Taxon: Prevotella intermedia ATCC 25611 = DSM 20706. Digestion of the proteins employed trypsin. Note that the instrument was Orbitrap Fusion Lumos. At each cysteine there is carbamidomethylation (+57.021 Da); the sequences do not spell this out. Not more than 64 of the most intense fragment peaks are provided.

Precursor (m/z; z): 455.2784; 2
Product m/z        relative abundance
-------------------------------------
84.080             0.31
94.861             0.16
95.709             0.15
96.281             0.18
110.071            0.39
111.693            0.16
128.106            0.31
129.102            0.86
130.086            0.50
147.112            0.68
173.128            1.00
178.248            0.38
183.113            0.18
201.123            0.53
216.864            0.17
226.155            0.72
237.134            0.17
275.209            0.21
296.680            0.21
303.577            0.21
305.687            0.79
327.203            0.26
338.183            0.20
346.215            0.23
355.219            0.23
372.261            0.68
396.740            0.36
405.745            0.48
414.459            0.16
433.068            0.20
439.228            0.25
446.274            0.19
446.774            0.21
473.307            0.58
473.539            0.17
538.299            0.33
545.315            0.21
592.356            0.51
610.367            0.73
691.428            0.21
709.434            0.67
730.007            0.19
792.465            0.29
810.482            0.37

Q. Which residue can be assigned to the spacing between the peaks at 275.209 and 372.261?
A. Observed 97.052, residue mass 97.053, matched to proline (P).

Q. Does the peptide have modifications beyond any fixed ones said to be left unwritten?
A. None to report.

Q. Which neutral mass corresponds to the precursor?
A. Result 908.542 Da; calc: (m/z − 1.00728) × 2.

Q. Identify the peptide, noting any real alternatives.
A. VTVHTPKK
Assignment confidence: very strong

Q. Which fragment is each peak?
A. 84.080 = immonium K-NH3 | 110.071 = immonium H | 129.102 = y1-H2O | 130.086 = y1-NH3 | 147.112 = y1 | 173.128 = a2 | 183.113 = b2-H2O | 201.123 = b2 | 226.155 = internal PK | 237.134 = internal VH | 275.209 = y2 | 296.680 = y5-H2O(2+) | 305.687 = y5(2+) | 327.203 = internal TPK | 338.183 = internal TVH | 346.215 = y6-H2O(2+) | 355.219 = y6(2+) | 372.261 = y3 | 396.740 = y7-H2O(2+) | 405.745 = y7(2+) | 439.228 = internal TVHT | 446.274 = prec-H2O(2+) | 446.774 = prec-H2O(2+)+i | 473.307 = y4 | 538.299 = b5 | 592.356 = y5-H2O | 610.367 = y5 | 691.428 = y6-H2O | 709.434 = y6 | 792.465 = y7-H2O | 810.482 = y7

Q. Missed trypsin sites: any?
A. It contains 1, located after K7.

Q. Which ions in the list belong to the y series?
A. y1, y2, y3, y4, y5, y6 and y7.